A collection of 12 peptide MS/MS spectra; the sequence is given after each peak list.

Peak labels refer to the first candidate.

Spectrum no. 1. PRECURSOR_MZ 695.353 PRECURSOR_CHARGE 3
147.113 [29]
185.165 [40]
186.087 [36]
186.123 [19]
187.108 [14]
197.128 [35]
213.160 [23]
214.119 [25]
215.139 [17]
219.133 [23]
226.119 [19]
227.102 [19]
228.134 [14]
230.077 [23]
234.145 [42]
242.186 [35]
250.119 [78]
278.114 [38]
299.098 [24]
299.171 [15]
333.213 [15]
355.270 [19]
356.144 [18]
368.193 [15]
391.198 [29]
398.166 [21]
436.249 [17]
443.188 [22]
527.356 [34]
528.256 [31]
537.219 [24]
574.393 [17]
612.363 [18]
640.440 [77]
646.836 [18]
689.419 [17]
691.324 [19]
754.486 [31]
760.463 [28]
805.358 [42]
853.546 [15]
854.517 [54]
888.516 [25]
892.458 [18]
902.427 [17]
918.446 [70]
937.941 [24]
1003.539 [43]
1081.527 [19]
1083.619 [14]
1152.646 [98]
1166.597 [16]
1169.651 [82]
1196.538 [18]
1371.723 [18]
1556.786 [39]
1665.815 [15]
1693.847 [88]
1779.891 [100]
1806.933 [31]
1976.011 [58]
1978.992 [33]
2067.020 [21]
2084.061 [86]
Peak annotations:
- y1, 147.11
- y2, 234.15
- y3, 333.21
- y5, 574.39
- y6, 689.42
- y7, 760.46
- y8, 888.52
- y9, 1003.54
- y10, 1166.60
- y13, 1556.79
- y14, 1693.85
- y15, 1806.93
- b2, 278.11
- b3, 391.20
- b4, 528.26
- b5, 691.32
- b6, 805.36
- b7, 918.45
- b9, 1196.54
- y4-NH3^2, 215.14
- y8-NH3^2, 436.25
- a2, 250.12
Best hit: NYLHYNLYDQADKLVSK [99%]
Calculated monoisotopic mass: 2083.0375 Da | Intensity explained: 36%

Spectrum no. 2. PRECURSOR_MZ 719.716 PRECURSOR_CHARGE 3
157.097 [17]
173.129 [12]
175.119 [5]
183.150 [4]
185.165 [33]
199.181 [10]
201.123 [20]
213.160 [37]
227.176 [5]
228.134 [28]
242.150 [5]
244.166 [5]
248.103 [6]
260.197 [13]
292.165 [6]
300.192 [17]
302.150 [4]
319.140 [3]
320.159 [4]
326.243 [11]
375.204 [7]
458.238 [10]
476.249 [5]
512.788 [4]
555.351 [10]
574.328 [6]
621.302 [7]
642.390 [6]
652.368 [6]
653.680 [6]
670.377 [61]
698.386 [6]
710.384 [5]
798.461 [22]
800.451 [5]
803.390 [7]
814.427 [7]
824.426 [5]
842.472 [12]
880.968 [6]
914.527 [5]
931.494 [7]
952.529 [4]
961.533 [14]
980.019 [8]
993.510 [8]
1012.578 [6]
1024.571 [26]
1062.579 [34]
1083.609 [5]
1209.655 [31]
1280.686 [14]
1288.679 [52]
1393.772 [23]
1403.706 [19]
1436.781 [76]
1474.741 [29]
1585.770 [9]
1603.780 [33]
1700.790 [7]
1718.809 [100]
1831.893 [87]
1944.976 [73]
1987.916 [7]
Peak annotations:
- y1, 175.12
- y12, 1288.68
- y13, 1403.71
- y14, 1474.74
- y15, 1603.78
- y16, 1718.81
- y17, 1831.89
- y18, 1944.98
- b2, 213.16
- b3, 326.24
- y9-NH3, 952.53
- y15-H2O, 1585.77
- y16-H2O, 1700.79
- a2, 185.17
- int(IL-CO), 199.18
- int(IL), 227.18
Best hit: LVILDEADSMTPSAQAALRR [90%]
Calculated monoisotopic mass: 2156.1260 Da | Intensity explained: 46%

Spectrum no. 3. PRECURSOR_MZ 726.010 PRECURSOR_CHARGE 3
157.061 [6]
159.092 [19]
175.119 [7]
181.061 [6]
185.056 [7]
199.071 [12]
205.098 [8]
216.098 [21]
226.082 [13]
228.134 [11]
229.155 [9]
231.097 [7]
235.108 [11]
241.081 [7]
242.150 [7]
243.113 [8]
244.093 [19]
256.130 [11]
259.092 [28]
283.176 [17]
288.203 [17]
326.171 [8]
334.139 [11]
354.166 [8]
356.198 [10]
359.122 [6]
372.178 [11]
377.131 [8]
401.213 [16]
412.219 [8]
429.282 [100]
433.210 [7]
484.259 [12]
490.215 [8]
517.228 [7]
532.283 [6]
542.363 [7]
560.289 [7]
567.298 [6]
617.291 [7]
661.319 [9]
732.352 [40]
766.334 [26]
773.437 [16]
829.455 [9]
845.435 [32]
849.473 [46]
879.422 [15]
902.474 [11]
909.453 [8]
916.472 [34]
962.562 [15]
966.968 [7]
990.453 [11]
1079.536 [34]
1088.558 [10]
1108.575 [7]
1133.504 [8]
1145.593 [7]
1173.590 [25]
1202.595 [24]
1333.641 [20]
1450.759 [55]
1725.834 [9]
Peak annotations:
- y4, 429.28
- y5, 542.36
- y7, 773.44
- y8, 902.47
- y9, 1088.56
- y10, 1202.60
- y11, 1333.64
- y16^2, 909.45
- y17^2, 966.97
- b2, 244.09
- b3, 359.12
- b2-H2O, 226.08
- a2, 216.10
- int(PGK), 283.18
- Imm-W, 159.09
Best hit: NEDGSLNLMNWEC(cam)AIPGKK [99%]
Calculated monoisotopic mass: 2175.0089 Da | Intensity explained: 30%

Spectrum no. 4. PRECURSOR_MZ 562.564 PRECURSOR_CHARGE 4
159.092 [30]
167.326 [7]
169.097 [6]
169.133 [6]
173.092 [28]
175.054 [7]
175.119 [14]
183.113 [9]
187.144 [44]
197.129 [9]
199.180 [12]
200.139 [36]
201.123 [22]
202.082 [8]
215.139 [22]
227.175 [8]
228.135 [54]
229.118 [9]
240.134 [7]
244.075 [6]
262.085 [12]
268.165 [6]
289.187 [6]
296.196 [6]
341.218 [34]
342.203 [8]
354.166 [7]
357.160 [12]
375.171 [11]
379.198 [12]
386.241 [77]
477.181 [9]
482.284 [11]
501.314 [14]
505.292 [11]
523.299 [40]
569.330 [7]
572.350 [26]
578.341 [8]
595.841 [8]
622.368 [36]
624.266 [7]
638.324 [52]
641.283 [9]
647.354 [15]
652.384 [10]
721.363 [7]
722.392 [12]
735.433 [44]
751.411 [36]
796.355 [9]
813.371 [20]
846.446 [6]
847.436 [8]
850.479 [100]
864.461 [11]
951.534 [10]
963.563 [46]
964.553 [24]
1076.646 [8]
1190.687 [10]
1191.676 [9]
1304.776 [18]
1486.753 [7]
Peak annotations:
- y3, 289.19
- y4, 386.24
- y5, 523.30
- y6, 622.37
- y8, 850.48
- y9, 963.56
- y9^2, 482.28
- y10, 1076.65
- y11, 1190.69
- b2, 173.09
- y2-H2O, 200.14
- y2-NH3, 201.12
- b3-H2O, 268.17
- b7-H2O, 641.28
- b9-H2O, 813.37
- int(PAA), 240.13
- int(IIN), 341.22
- int(LLD), 342.20
Best hit: ATISNDGATIINLLDIVHPAAK [90%]
Calculated monoisotopic mass: 2246.2270 Da | Intensity explained: 43%

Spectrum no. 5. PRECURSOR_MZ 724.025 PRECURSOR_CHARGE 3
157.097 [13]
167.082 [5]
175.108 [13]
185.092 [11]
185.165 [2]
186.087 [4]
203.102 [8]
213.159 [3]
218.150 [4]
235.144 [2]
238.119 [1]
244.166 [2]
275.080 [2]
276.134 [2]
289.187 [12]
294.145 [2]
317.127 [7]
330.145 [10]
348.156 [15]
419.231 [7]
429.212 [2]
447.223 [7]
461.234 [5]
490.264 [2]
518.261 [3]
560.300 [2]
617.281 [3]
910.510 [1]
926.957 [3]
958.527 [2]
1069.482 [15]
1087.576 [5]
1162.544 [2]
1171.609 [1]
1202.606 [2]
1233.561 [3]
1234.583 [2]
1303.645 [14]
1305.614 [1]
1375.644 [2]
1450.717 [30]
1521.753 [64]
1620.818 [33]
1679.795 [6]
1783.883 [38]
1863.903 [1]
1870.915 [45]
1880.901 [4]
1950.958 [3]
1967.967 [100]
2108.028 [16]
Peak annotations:
- y2, 218.15
- y3, 289.19
- y5, 461.23
- y6, 560.30
- y9, 958.53
- y10, 1087.58
- y11, 1202.61
- y12, 1303.65
- y13, 1450.72
- y14, 1521.75
- y15, 1620.82
- y16, 1783.88
- y17, 1870.92
- y18, 1967.97
- b2, 203.10
- y17-H2O^2, 926.96
- y18-NH3, 1950.96
- b2-H2O, 185.09
- a2, 175.11
- int(VG), 157.10
- int(LV-CO), 185.17
- int(LV), 213.16
- int(PSY-H2O), 330.15
- int(PSY), 348.16
- int(VAFT), 419.23
- int(PSYV), 447.22
- int(PSYVA), 518.26
Best hit: TTPSYVAFTDEERLVGDAAK [99%]
Calculated monoisotopic mass: 2169.0590 Da | Intensity explained: 84%

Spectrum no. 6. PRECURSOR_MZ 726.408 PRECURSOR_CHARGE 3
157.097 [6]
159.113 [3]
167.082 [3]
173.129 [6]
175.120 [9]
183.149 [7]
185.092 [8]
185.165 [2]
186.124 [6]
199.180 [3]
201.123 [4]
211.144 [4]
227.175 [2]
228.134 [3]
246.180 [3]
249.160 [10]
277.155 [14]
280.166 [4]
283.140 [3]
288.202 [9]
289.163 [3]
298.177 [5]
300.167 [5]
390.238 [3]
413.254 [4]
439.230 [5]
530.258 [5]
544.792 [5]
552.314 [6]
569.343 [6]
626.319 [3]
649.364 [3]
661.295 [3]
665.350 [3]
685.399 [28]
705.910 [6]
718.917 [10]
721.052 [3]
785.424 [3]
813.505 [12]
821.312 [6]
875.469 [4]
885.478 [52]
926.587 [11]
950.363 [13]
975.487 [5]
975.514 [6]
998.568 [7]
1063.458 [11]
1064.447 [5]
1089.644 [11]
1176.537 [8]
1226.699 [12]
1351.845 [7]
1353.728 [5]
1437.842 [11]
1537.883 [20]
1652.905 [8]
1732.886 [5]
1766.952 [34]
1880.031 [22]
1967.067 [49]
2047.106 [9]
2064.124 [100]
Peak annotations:
- y1, 175.12
- y6, 685.40
- y7, 813.51
- y8, 926.59
- y9, 1089.64
- y10, 1226.70
- y12^2, 718.92
- y13, 1537.88
- y14, 1652.91
- y15, 1766.95
- y16, 1880.03
- y17, 1967.07
- y18, 2064.12
- b2, 211.14
- b3, 298.18
- b10^2, 544.79
- b11^2, 626.32
- y15-NH3^2, 875.47
- y17-NH3^2, 975.51
- y18-NH3, 2047.11
- b3-H2O, 280.17
- a2, 183.15
- int(PS-CO), 157.10
- int(PS-H2O), 167.08
- int(SI-CO), 173.13
- int(PS), 185.09
- int(SI), 201.12
- int(IN), 228.13
- int(YL-CO), 249.16
- int(YL), 277.16
Best hit: IPSINDTPLHYLKPNSLVR [99%]
Calculated monoisotopic mass: 2176.2004 Da | Intensity explained: 66%

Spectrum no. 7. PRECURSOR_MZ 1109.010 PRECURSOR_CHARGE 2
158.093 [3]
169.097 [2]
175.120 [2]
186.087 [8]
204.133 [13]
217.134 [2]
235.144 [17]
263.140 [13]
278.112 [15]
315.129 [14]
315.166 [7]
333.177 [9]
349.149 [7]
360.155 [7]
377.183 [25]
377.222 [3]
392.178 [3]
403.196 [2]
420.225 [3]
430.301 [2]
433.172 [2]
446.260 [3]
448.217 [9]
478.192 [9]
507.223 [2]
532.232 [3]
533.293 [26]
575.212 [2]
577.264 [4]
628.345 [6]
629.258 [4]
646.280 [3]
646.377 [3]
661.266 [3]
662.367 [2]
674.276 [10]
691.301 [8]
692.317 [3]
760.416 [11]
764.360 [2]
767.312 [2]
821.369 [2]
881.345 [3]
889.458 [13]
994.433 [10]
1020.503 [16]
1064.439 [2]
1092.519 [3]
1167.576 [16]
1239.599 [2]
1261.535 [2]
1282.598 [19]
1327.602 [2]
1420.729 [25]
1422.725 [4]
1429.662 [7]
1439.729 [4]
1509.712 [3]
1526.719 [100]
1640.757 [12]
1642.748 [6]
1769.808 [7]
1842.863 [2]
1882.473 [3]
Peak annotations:
- y2, 204.13
- y3, 333.18
- y4, 446.26
- y5, 533.29
- y6, 646.38
- y7, 760.42
- y8, 889.46
- y9, 1020.50
- y10, 1167.58
- y11, 1282.60
- y12, 1429.66
- y13, 1526.72
- y14, 1640.76
- y15, 1769.81
- b2, 263.14
- b3, 377.18
- b4, 448.22
- b5, 577.26
- b6, 691.30
- y3-H2O, 315.17
- y13-NH3, 1509.71
- b3-NH3, 360.16
- b6-NH3, 674.28
- a2, 235.14
- a4, 420.23
- int(NA-CO), 158.09
- int(NA), 186.09
- int(YN), 278.11
- int(NAE), 315.13
- int(YNA), 349.15
- int(YNAE), 478.19
- int(PFDF), 507.22
- int(PFDFME), 767.31
Best hit: VYNAENPFDFMENISLEGK [99%]
Calculated monoisotopic mass: 2216.0096 Da | Intensity explained: 79%

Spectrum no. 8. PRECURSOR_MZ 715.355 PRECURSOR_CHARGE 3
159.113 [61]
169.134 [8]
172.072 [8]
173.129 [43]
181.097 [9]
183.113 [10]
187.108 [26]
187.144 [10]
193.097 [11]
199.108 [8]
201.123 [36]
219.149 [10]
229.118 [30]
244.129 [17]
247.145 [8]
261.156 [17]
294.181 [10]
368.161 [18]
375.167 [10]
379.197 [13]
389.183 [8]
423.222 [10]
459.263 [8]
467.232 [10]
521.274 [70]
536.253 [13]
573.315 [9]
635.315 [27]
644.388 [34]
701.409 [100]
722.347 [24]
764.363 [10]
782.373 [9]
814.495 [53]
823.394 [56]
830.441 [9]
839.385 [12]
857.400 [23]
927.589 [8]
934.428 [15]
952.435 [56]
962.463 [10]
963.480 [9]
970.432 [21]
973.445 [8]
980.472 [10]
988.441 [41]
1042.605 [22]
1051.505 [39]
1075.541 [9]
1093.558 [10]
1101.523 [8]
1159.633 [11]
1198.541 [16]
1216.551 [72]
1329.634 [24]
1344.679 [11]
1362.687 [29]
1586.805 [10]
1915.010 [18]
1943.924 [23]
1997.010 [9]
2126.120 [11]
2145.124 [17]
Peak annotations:
- y2, 261.16
- y4, 521.27
- y5, 635.32
- y6, 722.35
- y7, 823.39
- y8, 952.44
- y9, 1051.51
- y12, 1362.69
- b2, 187.11
- b3, 244.13
- b7, 782.37
- b9, 980.47
- b10, 1093.56
- y8-H2O, 934.43
- y12-H2O, 1344.68
- b4-H2O, 389.18
- b5-H2O, 536.25
- b7-H2O, 764.36
- b9-H2O, 962.46
- b10-H2O, 1075.54
- a2, 159.11
- int(GYF), 368.16
- int(NPY), 375.17
- int(VGYF), 467.23
Best hit: SVGYFVEPTIVETSNPYNK [99%]
Calculated monoisotopic mass: 2143.0474 Da | Intensity explained: 41%

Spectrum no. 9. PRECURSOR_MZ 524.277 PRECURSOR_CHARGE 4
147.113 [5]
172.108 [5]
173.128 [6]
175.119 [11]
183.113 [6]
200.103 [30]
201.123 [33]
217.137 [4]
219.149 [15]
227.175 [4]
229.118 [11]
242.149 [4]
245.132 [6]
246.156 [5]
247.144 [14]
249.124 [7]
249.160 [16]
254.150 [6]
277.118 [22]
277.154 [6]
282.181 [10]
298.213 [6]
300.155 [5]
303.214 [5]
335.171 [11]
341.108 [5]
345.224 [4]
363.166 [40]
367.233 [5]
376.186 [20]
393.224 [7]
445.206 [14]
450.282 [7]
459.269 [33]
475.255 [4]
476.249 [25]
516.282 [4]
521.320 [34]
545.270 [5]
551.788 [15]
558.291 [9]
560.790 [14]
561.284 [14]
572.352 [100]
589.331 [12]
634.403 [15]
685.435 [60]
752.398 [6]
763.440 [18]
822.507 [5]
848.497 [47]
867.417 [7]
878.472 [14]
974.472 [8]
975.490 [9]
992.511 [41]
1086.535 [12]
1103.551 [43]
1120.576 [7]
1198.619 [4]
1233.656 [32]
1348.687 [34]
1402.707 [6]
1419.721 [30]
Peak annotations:
- y1, 147.11
- y2, 303.21
- y3, 450.28
- y4, 521.32
- y5, 634.40
- y6, 763.44
- y7, 878.47
- y8, 992.51
- y9, 1120.58
- y9^2, 560.79
- y10, 1233.66
- y11, 1348.69
- y12, 1419.72
- b2, 247.14
- b3, 376.19
- b4, 475.26
- y8-NH3, 975.49
- y9-NH3, 1103.55
- y9-H2O^2, 551.79
- y12-NH3, 1402.71
- b11-H2O, 1198.62
- a2, 219.15
- int(LAD), 300.16
Best hit: VFEVSLADLQNDEIAFRK [99%]
Calculated monoisotopic mass: 2093.0793 Da | Intensity explained: 38%

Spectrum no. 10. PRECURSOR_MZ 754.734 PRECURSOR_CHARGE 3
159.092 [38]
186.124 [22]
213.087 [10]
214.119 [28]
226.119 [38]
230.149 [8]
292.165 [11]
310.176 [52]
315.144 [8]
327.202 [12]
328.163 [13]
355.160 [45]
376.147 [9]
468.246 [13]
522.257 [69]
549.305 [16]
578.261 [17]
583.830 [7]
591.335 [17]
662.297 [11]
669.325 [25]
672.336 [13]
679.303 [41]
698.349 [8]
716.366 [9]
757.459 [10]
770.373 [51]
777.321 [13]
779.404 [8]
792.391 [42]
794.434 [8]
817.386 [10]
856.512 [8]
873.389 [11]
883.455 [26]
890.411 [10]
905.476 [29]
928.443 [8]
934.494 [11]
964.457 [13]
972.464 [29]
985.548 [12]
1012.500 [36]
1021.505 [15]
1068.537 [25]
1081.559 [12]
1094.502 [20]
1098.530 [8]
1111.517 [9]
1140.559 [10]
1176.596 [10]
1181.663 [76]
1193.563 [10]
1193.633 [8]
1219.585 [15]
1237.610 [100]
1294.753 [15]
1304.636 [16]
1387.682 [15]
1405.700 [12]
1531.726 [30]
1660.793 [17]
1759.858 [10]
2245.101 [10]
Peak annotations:
- y5, 578.26
- y6, 679.30
- y7, 792.39
- y8, 905.48
- y9, 1068.54
- b2, 230.15
- b8, 934.49
- b9, 1081.56
- b6-H2O, 716.37
Best hit: TKNFDKLSFLYLITGNMEK [90%]
Calculated monoisotopic mass: 2261.1766 Da | Intensity explained: 15%

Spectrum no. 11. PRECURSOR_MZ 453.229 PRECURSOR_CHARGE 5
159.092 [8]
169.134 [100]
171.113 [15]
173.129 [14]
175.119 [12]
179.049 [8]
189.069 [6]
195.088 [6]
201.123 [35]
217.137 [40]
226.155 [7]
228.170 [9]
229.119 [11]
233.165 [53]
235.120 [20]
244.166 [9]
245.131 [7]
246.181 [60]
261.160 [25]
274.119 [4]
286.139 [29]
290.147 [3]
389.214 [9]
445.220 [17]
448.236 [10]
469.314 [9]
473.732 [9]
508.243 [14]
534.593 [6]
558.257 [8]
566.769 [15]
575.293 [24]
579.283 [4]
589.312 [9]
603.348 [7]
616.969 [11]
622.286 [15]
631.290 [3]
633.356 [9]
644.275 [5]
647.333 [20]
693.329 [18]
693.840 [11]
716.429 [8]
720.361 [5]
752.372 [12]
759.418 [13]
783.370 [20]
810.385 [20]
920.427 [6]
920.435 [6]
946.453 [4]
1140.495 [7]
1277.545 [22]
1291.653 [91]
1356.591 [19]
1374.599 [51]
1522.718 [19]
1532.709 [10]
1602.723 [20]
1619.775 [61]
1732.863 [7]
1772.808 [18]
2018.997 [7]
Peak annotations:
- y2, 246.18
- y4, 448.24
- y5, 579.28
- y5^2, 290.15
- y7, 783.37
- y8, 920.43
- y13^2, 693.33
- y14, 1522.72
- y14^3, 508.24
- y15, 1619.78
- y15^2, 810.39
- y16, 1732.86
- b2, 245.13
- y2-H2O, 228.17
- y15-NH3, 1602.72
- a2, 217.14
- int(GLD), 286.14
Best hit: LMGLDLPHGGHLTHGFMSDVK [99%]
Calculated monoisotopic mass: 2261.1085 Da | Intensity explained: 30%

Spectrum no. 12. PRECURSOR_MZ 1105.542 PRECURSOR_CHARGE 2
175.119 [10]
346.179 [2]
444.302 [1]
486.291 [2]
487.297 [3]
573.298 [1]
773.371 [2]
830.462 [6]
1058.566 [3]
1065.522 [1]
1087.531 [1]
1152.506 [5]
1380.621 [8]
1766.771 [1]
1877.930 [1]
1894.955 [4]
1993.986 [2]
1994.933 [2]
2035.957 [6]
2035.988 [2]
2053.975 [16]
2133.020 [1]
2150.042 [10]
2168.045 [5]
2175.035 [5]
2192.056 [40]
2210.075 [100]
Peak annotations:
- y1, 175.12
- y3, 444.30
- y6, 830.46
- y8, 1058.57
- y15, 1894.96
- b9, 1152.51
- b11, 1380.62
- b14, 1766.77
- b16, 2035.96
- y15-NH3, 1877.93
- prec, 2210.08
Best hit: WEAYFSRPDIDAWELRR [90%]
Calculated monoisotopic mass: 2209.0705 Da | Intensity explained: 60%

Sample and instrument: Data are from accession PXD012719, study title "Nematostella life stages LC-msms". The sample was sourced from Nematostella vectensis. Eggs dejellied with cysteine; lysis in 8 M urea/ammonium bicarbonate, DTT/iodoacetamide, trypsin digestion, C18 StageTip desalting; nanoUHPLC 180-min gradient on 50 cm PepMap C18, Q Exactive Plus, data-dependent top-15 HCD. Digested with trypsin. Fragment peaks have been charge-reduced to 1+ wherever their charge could be determined.